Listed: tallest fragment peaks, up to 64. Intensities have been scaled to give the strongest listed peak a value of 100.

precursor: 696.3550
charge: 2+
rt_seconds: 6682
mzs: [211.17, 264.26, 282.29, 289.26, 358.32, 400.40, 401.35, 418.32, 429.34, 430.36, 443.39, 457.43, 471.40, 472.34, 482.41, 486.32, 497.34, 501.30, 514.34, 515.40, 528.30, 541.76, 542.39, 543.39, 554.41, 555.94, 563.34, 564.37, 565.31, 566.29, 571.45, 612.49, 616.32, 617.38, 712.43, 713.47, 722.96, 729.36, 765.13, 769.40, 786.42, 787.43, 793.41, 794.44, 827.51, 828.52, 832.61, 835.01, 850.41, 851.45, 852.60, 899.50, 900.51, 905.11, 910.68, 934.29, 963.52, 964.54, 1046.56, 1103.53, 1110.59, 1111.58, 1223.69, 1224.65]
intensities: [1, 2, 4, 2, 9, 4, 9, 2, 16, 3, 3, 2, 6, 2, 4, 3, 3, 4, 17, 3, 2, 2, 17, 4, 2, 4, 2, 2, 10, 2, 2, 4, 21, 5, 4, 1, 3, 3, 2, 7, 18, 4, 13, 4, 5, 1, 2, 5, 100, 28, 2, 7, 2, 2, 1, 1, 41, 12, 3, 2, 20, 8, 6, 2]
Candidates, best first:
1. APLFIGIDM(+15.99)EGGR | confident
Modified residues: oxidation on M9; Molecular formula: C61H98N16O19S; Monoisotopic mass: 1390.6915 Da; Mass error: +2.8 ppm; Explained intensity: 72%; Bond coverage: 9 of 12; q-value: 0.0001; Order not shown by the fragments: A1-P2, G11-R13
Peak assignments: 264.26 -> b3-H2O, 282.29 -> b3, 289.26 -> y3, 401.35 -> a4, 418.32 -> y4, 429.34 -> b4, 430.36 -> b4 M+1, 482.41 -> y9²⁺, 514.34 -> a5, 542.39 -> b5, 543.39 -> b5 M+1, 555.94 -> y10²⁺, 565.31 -> y5, 566.29 -> y5 M+1, 571.45 -> a6, 612.49 -> y11²⁺, 712.43 -> b7, 713.47 -> b7 M+1, 793.41 -> y7, 794.44 -> y7 M+1, 827.51 -> b8, 828.52 -> b8 M+1, 850.41 -> y8, 851.45 -> y8 M+1, 963.52 -> y9, 964.54 -> y9 M+1, 1110.59 -> y10, 1111.58 -> y10 M+1, 1223.69 -> y11, 1224.65 -> y11 M+1

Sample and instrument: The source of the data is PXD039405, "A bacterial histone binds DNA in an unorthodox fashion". The peptides result from digestion with trypsin. Fragmentation by CID. Fragments were measured at unit resolution, so match them within 0.5 m/z.